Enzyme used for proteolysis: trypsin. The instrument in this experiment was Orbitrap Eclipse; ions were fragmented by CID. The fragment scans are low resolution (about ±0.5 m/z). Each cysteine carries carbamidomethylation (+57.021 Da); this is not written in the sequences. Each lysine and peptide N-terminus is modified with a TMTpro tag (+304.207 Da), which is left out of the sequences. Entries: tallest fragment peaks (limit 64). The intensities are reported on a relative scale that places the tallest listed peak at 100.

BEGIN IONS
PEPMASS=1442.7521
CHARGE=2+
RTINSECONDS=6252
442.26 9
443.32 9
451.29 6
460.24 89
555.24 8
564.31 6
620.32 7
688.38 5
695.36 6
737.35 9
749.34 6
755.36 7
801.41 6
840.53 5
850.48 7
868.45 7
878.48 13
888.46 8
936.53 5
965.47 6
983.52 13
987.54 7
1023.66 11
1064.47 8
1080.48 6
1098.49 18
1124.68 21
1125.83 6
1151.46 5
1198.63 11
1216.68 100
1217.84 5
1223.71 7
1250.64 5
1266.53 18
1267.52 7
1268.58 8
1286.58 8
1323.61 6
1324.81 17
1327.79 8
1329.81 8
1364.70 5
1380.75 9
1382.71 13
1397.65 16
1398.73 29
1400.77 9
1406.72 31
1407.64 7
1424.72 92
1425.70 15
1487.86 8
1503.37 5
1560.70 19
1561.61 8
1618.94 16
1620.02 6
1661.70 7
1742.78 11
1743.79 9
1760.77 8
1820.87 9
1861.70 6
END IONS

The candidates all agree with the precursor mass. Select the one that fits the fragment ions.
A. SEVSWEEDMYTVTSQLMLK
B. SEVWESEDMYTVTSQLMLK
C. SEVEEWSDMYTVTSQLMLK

C; SEVEEWSDMYTVTSQLMLK. How many b and y ions match? 18 for A, 18 for B and 22 for C.

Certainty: 0.90
Fragment matches: 451.29 y1; 564.31 y2; 620.32 b3; 695.36 y3; 749.34 b4; 850.48 a5; 878.48 b5; 936.53 y5; 1023.66 y6; 1064.47 b6; 1124.68 y7; 1125.83 y7 isotope; 1151.46 b7; 1223.71 y8; 1266.53 b8; 1267.52 b8 isotope; 1324.81 y9; 1397.65 b9; 1487.86 y10; 1560.70 b10; 1561.61 b10 isotope; 1618.94 y11; 1620.02 y11 isotope; 1661.70 b11; 1742.78 b12-H2O; 1743.79 b12-H2O isotope; 1760.77 b12; 1820.87 y13